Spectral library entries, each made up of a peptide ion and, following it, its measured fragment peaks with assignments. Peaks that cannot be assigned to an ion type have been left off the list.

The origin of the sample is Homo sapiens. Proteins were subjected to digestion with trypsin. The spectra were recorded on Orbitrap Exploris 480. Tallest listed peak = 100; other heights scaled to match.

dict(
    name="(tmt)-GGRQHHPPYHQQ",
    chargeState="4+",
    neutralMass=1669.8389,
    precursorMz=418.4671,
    productMz=[136.076, 147.076, 230.170, 257.124, 258.109, 358.176, 395.166, 398.182, 412.194, 483.286, 495.235, 500.315, 526.241, 558.230, 600.379, 611.350, 628.372, 655.282, 672.307, 737.434, 748.406, 765.431, 769.362, 874.494, 885.460, 902.490, 999.540, 1068.601, 1096.596, 1231.662, 1259.658],
    RelativeIntensity=[10, 11, 10, 13, 6, 7, 5, 10, 6, 8, 9, 27, 4, 4, 14, 14, 24, 11, 7, 100, 14, 65, 3, 92, 7, 82, 17, 4, 6, 22, 5],
    ann=["imm(Y)", "y1", "tag ion", "y2-H2O", "y2-NH3", "PPY internal", "y3-NH3", "PYH internal", "y3", "b3-NH3", "HPPY internal", "b3", "PYHQ internal", "y4-NH3", "a4", "b4-NH3", "b4", "y5-NH3", "y5", "a5", "b5-NH3", "b5", "y6", "a6", "b6-NH3", "b6", "b7", "a8", "b8", "a9", "b9"]
)
Estimated confidence: very strong, 99%